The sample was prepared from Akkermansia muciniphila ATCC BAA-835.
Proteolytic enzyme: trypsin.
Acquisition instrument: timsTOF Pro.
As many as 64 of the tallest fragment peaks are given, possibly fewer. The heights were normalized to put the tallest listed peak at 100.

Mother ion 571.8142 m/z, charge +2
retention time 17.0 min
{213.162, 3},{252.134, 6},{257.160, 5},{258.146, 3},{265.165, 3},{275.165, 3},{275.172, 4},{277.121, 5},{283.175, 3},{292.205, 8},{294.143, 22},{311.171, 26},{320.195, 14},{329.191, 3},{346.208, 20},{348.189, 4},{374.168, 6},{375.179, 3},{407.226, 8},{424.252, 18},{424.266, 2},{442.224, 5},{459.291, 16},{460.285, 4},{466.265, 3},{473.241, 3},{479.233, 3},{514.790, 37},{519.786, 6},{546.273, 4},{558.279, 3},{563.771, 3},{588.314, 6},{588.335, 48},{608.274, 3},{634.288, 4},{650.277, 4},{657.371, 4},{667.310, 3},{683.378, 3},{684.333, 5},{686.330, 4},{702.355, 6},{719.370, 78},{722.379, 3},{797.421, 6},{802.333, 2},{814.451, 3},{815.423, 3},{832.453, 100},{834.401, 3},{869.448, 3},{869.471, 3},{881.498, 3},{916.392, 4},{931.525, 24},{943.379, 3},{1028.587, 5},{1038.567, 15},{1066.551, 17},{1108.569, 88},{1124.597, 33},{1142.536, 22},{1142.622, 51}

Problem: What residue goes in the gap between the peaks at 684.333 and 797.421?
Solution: Observed 113.088, residue mass 113.084, matched to leucine or isoleucine (L/I).

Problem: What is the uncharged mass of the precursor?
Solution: 1141.614 Da, calculated as (m/z − 1.00728) × 2.

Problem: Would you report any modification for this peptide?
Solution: No, there is none to report.

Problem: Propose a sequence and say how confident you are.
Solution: NPVLMEIAQK [0.99]

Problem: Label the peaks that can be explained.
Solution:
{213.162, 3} [?],{252.134, 6} [?],{257.160, 5} [y2-H2O],{258.146, 3} [y2-NH3],{265.165, 3} [?],{275.165, 3} [?],{275.172, 4} [y2],{277.121, 5} [?],{283.175, 3} [a3],{292.205, 8} [?],{294.143, 22} [b3-NH3],{311.171, 26} [b3],{320.195, 14} [?],{329.191, 3} [?],{346.208, 20} [y3],{348.189, 4} [?],{374.168, 6} [?],{375.179, 3} [?],{407.226, 8} [b4-NH3],{424.252, 18} [b4],{424.266, 2} [?],{442.224, 5} [?],{459.291, 16} [y4],{460.285, 4} [?],{466.265, 3} [y8(2+)],{473.241, 3} [int VLME],{479.233, 3} [?],{514.790, 37} [y9(2+)],{519.786, 6} [?],{546.273, 4} [?],{558.279, 3} [?],{563.771, 3} [?],{588.314, 6} [?],{588.335, 48} [y5],{608.274, 3} [?],{634.288, 4} [?],{650.277, 4} [?],{657.371, 4} [?],{667.310, 3} [b6-NH3],{683.378, 3} [int PVLMEI],{684.333, 5} [b6],{686.330, 4} [?],{702.355, 6} [y6-NH3],{719.370, 78} [y6],{722.379, 3} [?],{797.421, 6} [b7],{802.333, 2} [?],{814.451, 3} [y7-H2O],{815.423, 3} [y7-NH3],{832.453, 100} [y7],{834.401, 3} [?],{869.448, 3} [?],{869.471, 3} [?],{881.498, 3} [?],{916.392, 4} [?],{931.525, 24} [y8],{943.379, 3} [?],{1028.587, 5} [y9],{1038.567, 15} [?],{1066.551, 17} [?],{1108.569, 88} [?],{1124.597, 33} [?],{1142.536, 22} [?],{1142.622, 51} [prec]

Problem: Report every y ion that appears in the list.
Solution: y2, y3, y4, y5, y6, y7, y8 and y9.

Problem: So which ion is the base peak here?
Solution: m/z 832.453, ion y7, the last 7 residues (LMEIAQK), charge 1+.

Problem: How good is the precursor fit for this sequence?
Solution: From the calculated m/z, 571.8155, an error of -2.3 ppm follows.